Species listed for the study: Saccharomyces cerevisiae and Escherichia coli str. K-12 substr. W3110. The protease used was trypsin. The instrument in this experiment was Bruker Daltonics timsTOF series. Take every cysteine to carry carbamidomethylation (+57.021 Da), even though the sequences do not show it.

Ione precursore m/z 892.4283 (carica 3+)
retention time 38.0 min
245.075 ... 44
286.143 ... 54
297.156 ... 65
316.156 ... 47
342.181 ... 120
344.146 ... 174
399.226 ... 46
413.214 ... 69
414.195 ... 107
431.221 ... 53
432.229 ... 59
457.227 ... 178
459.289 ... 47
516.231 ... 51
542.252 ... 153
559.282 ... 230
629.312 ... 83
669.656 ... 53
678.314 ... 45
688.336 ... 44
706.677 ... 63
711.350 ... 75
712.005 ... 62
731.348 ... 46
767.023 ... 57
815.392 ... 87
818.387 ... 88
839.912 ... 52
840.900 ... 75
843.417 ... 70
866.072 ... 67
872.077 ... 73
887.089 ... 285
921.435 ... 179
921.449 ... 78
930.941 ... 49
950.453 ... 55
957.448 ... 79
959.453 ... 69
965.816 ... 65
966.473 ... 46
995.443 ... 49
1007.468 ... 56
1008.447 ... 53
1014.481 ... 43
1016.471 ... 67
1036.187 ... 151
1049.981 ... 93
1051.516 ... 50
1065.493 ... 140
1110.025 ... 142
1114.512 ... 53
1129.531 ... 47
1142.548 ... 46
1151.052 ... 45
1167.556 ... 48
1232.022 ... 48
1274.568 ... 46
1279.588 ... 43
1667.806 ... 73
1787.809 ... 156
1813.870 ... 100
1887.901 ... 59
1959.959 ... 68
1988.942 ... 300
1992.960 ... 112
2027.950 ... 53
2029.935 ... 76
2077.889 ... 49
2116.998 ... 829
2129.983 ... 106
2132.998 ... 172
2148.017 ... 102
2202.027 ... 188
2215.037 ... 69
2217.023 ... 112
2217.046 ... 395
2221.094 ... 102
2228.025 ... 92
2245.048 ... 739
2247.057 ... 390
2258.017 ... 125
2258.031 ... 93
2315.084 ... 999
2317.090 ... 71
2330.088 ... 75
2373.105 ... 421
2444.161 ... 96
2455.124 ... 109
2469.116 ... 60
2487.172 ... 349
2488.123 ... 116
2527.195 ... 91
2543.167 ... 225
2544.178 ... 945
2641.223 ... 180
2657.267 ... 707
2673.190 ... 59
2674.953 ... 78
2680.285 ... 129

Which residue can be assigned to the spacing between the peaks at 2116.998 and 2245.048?
The residue matching the gap of 128.050 is glutamine (Q), residue mass 128.059.

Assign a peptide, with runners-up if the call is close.
VDEIATDVDKTPHAWYFQQAGNGI, probability 99%

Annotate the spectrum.
245.075 [int DE], 286.143 [y(3)-NH3], 316.156 [a(3)], 344.146 [b(3)], 414.195 [y(5)-NH3], 431.221 [y(5)], 457.227 [b(4)], 542.252 [y(6)-NH3], 559.282 [y(6)], 629.312 [b(6)], 711.350 [b(13)++], 839.912 [b(15)++], 843.417 [b(8)], 921.435 [b(16)++], 966.473 [y(17)++], 1049.981 [b(18)-H2O++], 1065.493 [y(19)-H2O++], 1110.025 [y(20)++], 1114.512 [b(19)-NH3++], 1279.588 [y(23)-H2O++], 1988.942 [b(17)], 2029.935 [y(18)-NH3], 2116.998 [b(18)], 2129.983 [y(19)-H2O], 2148.017 [y(19)], 2202.027 [y(20)-NH3], 2217.046 [a(19)], 2228.025 [b(19)-NH3], 2245.048 [b(19)], 2315.084 [y(21)-NH3], 2373.105 [b(21)], 2444.161 [y(22)-NH3], 2469.116 [b(22)-H2O], 2487.172 [b(22)], 2527.195 [b(23)-NH3], 2544.178 [b(23)]

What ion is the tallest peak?
Identity of m/z 2315.084: y(21)-NH3 - the last 21 residues (IATDVDKTPHAWYFQQAGNGI), charge 1+ after loss of ammonia.

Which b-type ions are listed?
b3, b4, b6, b8, b13, b15, b16, b17, b18, b19, b21, b22 and b23.